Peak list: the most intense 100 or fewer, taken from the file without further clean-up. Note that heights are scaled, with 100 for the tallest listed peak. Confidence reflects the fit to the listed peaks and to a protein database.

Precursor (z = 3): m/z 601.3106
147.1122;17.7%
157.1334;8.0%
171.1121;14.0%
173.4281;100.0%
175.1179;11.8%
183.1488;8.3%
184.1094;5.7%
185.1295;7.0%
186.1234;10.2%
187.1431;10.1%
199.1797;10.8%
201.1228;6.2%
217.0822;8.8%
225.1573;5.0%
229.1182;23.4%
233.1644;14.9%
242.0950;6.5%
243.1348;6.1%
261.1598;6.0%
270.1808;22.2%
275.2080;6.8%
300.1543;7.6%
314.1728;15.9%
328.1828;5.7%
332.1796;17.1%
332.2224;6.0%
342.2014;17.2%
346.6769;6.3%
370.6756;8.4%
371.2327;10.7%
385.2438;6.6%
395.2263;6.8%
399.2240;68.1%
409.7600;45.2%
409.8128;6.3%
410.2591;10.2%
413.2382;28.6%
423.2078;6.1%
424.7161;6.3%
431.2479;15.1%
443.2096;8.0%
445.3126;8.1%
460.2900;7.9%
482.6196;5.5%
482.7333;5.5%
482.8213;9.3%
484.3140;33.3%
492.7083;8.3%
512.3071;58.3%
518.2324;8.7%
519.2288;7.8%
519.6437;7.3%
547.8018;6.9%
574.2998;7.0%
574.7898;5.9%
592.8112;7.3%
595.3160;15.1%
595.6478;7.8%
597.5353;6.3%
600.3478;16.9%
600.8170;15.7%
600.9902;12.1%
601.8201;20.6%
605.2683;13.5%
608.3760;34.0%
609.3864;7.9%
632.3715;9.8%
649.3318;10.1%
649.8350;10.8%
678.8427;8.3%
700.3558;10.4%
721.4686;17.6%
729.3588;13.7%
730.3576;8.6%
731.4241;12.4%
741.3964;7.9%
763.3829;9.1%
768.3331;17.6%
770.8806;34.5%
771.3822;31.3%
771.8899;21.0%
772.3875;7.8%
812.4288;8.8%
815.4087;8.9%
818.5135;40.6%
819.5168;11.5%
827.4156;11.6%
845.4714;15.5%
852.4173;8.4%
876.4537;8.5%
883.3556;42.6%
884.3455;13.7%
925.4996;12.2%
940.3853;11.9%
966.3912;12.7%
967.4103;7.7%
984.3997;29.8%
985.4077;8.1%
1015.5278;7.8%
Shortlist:
1. AFRDDYDTPIYLGKK	99%
Modified residues: none; Calculated monoisotopic mass: 1800.9046 Da; Precursor mass error: +2.9 ppm; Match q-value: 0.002; Precursor neutral mass: 1800.910 Da
Peak identities: y1 = 147.11 | y2 = 275.21 | y7²⁺ = 409.76 | y7²⁺ M+1 = 410.26 | y4 = 445.31 | y8²⁺ = 460.29 | b8²⁺ = 492.71 | b5 = 605.27 | y5 = 608.38 | y6 = 721.47 | b6 = 768.33 | y7 = 818.51 | y7 M+1 = 819.52 | b7 = 883.36 | b8-H2O = 966.39 | b8 = 984.40 | b8 M+1 = 985.41

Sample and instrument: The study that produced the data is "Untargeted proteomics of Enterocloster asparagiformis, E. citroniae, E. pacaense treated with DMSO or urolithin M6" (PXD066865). Conditions of this sample: material: cell lysate; treatment: vehicle (DMSO); time: 4 h. Digestion of the proteins employed trypsin. Tandem mass spectra were obtained on Orbitrap Fusion.